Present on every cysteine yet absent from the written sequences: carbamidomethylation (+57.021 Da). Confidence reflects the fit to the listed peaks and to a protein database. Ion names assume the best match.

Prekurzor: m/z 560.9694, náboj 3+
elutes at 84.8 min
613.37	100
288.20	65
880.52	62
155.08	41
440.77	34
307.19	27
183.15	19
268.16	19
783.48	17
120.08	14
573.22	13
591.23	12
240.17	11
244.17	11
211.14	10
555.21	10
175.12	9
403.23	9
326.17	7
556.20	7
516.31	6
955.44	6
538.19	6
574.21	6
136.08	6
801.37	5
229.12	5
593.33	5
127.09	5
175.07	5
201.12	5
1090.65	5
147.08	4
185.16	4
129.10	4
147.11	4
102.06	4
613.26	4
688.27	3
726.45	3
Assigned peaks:
175.12 → y1+ +R
288.20 → y2+ +L
403.23 → y3+ +D
516.31 → y4+ +I
613.37 → y5+ +P
307.19 → y5++
726.45 → y6+ +L
783.48 → y7+ +G
880.52 → y8+ +P
440.77 → y8++
1090.65 → y10+ +PL
175.07 → b2+ +SS
591.23 → b7+
801.37 → b9+ +PL
955.44 → b11+ +PG
573.22 → b7-H2O+
574.21 → b7-NH3+
147.08 → a2+
127.09 → int(PG-CO)
155.08 → int(PG)
183.15 → int(PL-CO)
201.12 → int(ID-CO)
211.14 → int(PL)
229.12 → int(ID)
268.16 → int(LPG)
326.17 → int(PID)
593.33 → int(PGLPID)
Peptide: SSNGSSAPLPGLPIDLR
Est. probability: 99%
Elemental formula: C72H121N21O25
Theoretical neutral mass: 1679.8842 Da
Precursor mass error: +1.3 ppm
Explained intensity: 85%
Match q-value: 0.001
Observed mass: 1679.886 Da

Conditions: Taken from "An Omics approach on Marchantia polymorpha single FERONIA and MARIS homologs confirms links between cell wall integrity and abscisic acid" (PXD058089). Source species: Marchantia polymorpha. The sample was digested using trypsin. The mass spectrometer used was Q Exactive Plus, with HCD as the fragmentation method.